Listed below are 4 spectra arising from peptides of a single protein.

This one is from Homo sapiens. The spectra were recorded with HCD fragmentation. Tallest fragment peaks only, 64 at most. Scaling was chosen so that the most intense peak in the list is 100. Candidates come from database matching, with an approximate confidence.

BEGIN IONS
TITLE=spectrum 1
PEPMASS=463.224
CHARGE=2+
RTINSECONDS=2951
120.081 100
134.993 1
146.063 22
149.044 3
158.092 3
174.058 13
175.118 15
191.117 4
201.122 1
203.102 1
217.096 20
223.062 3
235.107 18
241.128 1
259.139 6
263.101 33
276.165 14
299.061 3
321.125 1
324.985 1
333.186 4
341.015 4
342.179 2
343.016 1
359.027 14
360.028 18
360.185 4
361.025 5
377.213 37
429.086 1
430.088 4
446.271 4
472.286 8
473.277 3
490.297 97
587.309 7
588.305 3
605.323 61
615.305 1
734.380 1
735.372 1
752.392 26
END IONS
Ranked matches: {"[+42.0106]-MFDLTTR": "confident"}
Matched peaks: imm. F (120.081), a(1) (146.063), y(1)-NH3 (158.092), b(1) (174.058), y(1) (175.118), int(TT) (203.102), int(FD-CO) (235.107), y(2)-NH3 (259.139), int(FD) (263.101), y(2) (276.165), b(2) (321.125), y(3)-NH3 (360.185), y(3) (377.213), y(4)-H2O (472.286), y(4) (490.297), y(5)-H2O (587.309), y(5) (605.323), y(6)-H2O (734.380), y(6)-NH3 (735.372), y(6) (752.392)

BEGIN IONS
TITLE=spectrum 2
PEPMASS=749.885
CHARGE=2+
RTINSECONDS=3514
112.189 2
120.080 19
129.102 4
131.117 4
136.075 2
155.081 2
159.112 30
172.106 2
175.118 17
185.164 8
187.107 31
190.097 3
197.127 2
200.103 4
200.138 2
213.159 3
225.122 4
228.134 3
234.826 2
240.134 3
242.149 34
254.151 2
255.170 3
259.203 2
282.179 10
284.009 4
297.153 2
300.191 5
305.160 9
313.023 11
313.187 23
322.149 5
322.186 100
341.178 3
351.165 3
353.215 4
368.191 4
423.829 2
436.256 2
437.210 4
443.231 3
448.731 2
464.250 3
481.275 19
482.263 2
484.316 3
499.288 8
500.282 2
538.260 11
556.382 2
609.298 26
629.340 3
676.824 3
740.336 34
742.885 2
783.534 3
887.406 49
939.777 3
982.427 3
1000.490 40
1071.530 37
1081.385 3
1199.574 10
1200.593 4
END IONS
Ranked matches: {"SVIQALFMATDFR": "confident"}
Matched peaks: imm. F (120.080), a(2) (159.112), int(QA-CO) (172.106), y(1) (175.118), int(VI-CO) (185.164), b(2) (187.107), int(QA) (200.103), int(VI) (213.159), int(IQ) (242.149), b(3)-H2O (282.179), b(3) (300.191), y(2)-NH3 (305.160), int(IQA) (313.187), y(2) (322.186), y(3) (437.210), b(5)-H2O (481.275), b(5)-NH3 (482.263), b(5) (499.288), y(4) (538.260), y(5) (609.298), y(6) (740.336), y(7) (887.406), y(8) (1000.490), y(9) (1071.530), y(10) (1199.574)

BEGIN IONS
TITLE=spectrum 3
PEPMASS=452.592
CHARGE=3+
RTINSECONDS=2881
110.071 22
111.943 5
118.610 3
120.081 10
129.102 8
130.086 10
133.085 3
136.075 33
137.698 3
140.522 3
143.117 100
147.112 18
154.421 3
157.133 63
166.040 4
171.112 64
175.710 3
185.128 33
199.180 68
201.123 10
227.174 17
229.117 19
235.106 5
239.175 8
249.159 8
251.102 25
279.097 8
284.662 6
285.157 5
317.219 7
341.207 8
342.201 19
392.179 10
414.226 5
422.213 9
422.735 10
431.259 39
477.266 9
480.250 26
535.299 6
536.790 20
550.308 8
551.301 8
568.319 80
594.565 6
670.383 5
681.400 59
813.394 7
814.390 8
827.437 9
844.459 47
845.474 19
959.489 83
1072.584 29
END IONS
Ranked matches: {"VAILDYIHNGLK": "confident"}
Matched peaks: imm. H (110.071), y(1)-H2O (129.102), y(1)-NH3 (130.086), imm. Y (136.075), a(2) (143.117), y(1) (147.112), int(AI-CO) (157.133), b(2) (171.112), int(AI) (185.128), int(IL-CO) (199.180), int(LD-CO) (201.123), int(IL) (227.174), int(LD) (229.117), int(DY-CO) (251.102), int(DY) (279.097), y(5)(2+) (284.662), int(NGL) (285.157), y(3) (317.219), y(6)(2+) (341.207), int(ILD) (342.201), int(LDY) (392.179), y(7)-NH3(2+) (414.226), int(IHNG) (422.213), y(7)(2+) (422.735), y(4) (431.259), y(8)(2+) (480.250), y(9)(2+) (536.790), y(5) (568.319), y(6) (681.400), y(7)-NH3 (827.437), y(7) (844.459), y(8) (959.489), y(9) (1072.584)

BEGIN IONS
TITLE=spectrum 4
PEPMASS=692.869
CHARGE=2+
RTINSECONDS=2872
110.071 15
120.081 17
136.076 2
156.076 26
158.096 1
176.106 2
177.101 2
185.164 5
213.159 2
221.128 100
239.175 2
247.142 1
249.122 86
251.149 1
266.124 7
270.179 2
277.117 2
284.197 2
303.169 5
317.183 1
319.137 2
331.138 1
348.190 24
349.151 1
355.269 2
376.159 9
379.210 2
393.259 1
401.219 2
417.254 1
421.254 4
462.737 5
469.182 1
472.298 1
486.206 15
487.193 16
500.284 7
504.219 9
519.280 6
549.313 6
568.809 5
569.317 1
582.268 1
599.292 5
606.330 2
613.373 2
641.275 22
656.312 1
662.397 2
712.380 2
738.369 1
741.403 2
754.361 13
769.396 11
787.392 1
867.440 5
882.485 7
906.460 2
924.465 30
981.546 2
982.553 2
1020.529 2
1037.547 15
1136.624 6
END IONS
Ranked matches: {"TFVLGLLHQGYH": "confident"}
Matched peaks: imm. H (110.071), imm. F (120.081), imm. Y (136.076), y(1) (156.076), int(VL-CO) (185.164), int(VL) (213.159), a(2) (221.128), int(FV) (247.142), b(2) (249.122), int(LH) (251.149), int(HQ) (266.124), int(VLG) (270.179), int(LGL) (284.197), y(2) (319.137), b(3) (348.190), int(QGY) (349.151), y(3) (376.159), int(LHQ) (379.210), int(GLLH) (421.254), y(8)(2+) (462.737), y(4)-H2O (486.206), y(4)-NH3 (487.193), b(5)-H2O (500.284), y(4) (504.219), y(9)(2+) (519.280), y(10)(2+) (568.809), b(11)-H2O(2+) (606.330), b(6)-H2O (613.373), y(5) (641.275), y(6) (754.361), y(7) (867.440), y(8) (924.465), y(9)-NH3 (1020.529), y(9) (1037.547), y(10) (1136.624)

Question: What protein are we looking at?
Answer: Ubiquitin carboxyl-terminal hydrolase 38 (USP38, Q8NB14).

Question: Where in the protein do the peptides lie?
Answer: MFDLTTR (41-47), TFVLGLLHQGYH (83-94), VAILDYIHNGLK (101-112), SVIQALFMATDFR (458-470).

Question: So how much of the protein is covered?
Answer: Of the 1042 residues in the protein, the peptides cover 44, or 4%.